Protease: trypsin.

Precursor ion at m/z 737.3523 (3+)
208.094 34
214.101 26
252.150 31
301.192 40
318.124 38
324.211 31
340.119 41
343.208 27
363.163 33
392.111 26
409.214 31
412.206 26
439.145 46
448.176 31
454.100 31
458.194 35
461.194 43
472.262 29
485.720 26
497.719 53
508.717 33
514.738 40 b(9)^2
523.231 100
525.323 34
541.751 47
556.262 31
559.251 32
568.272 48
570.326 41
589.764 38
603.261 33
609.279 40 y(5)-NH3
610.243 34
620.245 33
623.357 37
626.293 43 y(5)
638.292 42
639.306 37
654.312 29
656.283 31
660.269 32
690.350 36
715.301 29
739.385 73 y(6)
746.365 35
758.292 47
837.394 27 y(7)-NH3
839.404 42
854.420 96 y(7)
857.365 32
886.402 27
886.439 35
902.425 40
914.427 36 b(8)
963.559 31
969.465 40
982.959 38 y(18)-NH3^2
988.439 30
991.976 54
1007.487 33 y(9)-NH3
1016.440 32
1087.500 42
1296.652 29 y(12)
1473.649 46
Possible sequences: {"DLYGHGRDNSAGLDLANEHR": "probable"}
Bond coverage: 5 of 19 | Residues the ladder does not order: D1-D8, S10-L13, A16-R20